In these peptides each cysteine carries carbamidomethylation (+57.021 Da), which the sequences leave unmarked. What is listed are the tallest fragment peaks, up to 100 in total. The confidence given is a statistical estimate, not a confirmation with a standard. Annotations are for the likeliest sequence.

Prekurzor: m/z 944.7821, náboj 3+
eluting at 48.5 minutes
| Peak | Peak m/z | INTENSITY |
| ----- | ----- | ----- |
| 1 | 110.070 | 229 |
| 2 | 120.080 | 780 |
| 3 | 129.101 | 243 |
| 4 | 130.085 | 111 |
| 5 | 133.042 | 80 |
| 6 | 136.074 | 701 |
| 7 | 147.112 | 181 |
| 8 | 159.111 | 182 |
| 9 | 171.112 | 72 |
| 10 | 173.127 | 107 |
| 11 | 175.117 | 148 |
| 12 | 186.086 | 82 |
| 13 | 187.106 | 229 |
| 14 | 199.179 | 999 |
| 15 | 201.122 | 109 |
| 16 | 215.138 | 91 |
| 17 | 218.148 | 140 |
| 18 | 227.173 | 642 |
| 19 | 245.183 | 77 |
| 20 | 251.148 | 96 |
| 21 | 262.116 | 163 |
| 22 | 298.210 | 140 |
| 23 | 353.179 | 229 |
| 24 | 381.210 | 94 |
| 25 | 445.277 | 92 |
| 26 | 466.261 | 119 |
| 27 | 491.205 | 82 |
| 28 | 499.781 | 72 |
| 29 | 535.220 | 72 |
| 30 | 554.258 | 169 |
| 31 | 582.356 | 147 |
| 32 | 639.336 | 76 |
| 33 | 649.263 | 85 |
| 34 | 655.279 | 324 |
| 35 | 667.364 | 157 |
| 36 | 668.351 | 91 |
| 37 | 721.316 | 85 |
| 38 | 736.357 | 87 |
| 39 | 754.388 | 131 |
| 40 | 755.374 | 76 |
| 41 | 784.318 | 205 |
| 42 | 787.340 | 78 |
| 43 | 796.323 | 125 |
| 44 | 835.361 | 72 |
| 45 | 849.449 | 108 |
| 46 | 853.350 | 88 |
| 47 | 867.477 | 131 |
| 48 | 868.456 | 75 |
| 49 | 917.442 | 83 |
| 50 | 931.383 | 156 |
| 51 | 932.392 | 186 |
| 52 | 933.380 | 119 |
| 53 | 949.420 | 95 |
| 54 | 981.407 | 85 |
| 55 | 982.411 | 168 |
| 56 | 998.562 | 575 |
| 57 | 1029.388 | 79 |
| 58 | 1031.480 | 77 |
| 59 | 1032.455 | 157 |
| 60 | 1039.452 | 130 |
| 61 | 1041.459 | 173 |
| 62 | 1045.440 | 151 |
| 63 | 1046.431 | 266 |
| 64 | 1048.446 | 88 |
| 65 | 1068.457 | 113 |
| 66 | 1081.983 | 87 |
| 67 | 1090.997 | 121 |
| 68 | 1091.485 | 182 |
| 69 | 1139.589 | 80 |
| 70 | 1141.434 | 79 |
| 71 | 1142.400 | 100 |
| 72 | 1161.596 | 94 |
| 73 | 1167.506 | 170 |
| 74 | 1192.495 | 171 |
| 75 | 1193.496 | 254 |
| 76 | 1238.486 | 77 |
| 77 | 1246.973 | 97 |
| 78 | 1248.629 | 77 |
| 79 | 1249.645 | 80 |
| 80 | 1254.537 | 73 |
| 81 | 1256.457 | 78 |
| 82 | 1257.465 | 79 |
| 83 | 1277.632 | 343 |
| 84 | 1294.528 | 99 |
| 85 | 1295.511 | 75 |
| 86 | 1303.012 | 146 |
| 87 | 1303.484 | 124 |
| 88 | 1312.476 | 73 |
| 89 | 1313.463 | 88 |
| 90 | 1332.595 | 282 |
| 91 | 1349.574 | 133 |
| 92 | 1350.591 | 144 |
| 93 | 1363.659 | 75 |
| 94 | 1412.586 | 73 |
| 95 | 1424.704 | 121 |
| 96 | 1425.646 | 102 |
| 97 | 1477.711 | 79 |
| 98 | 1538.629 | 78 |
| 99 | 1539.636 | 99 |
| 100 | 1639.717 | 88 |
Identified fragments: {"245.18": "y2 +LI", "582.36": "y5 +HLS", "998.56": "y9", "499.78": "y9²⁺", "1477.71": "y13", "187.11": "b2 +VS", "721.32": "b7", "835.36": "b8 +N", "1039.45": "b10 +FG", "1167.51": "b11 +Q", "1254.54": "b12 +S", "227.17": "y2-H2O", "784.32": "b15-NH3²⁺", "159.11": "a2", "535.22": "int(PNDHA)", "649.26": "int(PNDHAN)", "110.07": "Imm-H", "120.08": "Imm-F", "136.07": "Imm-Y"}
Hits: {"VSPNDHANFGQSTNDSYPTAFHLSLI": 0.90}
Formula: C125H182N34O42
Calculated mass: 2831.3151 Da
Precursor neutral mass: 2831.324 Da
Cleavage: one end was not made by the enzyme
Stretches of unproven order: V1-S2, P3-A7, F9-G10, N14-Y17, P18-F21, H22-S24

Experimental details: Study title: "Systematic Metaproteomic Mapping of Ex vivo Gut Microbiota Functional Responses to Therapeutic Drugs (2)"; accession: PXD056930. Conditions of this sample: organism: human gut metagenome; material: feces (ex vivo cultured gut microbiota). Peptides were produced with trypsin as the protease. MS2 spectra: HCD, acquired on Orbitrap Exploris 480.